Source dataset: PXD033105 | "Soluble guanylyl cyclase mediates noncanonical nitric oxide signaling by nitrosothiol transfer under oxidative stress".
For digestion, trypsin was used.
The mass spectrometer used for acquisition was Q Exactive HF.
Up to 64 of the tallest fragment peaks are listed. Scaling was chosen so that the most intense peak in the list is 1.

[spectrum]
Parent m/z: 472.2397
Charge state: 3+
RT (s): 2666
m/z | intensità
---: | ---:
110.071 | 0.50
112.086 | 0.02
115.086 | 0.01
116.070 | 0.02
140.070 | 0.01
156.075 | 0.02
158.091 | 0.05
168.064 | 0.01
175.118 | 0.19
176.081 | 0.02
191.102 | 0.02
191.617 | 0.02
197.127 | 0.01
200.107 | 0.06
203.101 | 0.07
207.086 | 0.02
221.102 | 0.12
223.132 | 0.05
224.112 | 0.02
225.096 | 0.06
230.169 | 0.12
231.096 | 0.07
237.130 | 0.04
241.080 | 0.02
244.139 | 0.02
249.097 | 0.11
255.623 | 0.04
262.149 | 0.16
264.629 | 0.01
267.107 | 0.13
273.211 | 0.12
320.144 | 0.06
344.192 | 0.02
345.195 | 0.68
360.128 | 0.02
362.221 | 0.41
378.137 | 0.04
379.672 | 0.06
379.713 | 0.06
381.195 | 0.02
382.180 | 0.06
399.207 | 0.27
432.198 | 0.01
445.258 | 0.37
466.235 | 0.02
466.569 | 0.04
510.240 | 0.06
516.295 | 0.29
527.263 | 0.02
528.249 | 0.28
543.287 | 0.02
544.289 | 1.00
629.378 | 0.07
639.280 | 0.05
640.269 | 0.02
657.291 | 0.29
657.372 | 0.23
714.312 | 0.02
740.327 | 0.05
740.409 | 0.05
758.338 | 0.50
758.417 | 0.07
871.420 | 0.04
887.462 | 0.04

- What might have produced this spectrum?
  [TMT6plex]-DQALTEEHSR 99%

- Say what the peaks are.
  110.071 → imm H
112.086 → imm R-17
158.091 → y1-17
175.118 → y1
191.102 → y3-18(2+)
200.107 → y3(2+)
203.101 → internal TE-28
207.086 → internal HS-18
225.096 → internal HS
230.169 → tag ion
231.096 → internal TE
244.139 → y2-18
249.097 → internal EH-18
255.623 → y4-18(2+)
262.149 → y2
264.629 → y4(2+)
267.107 → internal EH
320.144 → y5-18(2+)
345.195 → b1
379.672 → y6(2+)
381.195 → y3-18
382.180 → y3-17
399.207 → y3
445.258 → a2
466.235 → precursor-18(3+)
510.240 → y4-18
516.295 → a3
527.263 → b3-17
528.249 → y4
544.289 → b3
629.378 → a4
639.280 → y5-18
640.269 → y5-17
657.291 → y5
657.372 → b4
740.327 → y6-18
740.409 → b5-18
758.338 → y6
758.417 → b5
871.420 → y7
887.462 → b6